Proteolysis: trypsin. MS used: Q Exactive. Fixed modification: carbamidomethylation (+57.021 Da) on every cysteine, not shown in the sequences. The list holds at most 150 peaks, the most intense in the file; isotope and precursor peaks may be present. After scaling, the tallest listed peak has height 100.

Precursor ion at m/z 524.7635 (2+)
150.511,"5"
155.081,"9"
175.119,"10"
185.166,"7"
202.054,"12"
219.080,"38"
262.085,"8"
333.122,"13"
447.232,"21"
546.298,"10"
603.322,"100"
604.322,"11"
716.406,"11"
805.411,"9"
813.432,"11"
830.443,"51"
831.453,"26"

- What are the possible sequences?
  AM(+15.99)NLGVQSGR - very high, 99%

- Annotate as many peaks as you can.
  [(155.08, "b2-CH4SO"), (175.12, "y1"), (219.08, "b2"), (262.09, "M(+15.99)N internal"), (333.12, "b3"), (447.23, "y4"), (546.30, "y5"), (603.32, "y6"), (604.32, "y6 M+1"), (716.41, "y7"), (830.44, "y8"), (831.45, "y8 M+1")]

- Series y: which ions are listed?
  y1, y4, y5, y6, y7 and y8.

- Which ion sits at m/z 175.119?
  That's y1 at m/z 175.119, in other words the last residue (R), charge 1+.

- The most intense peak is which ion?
  That's y6 at m/z 603.322, in other words the last 6 residues (GVQSGR), charge 1+.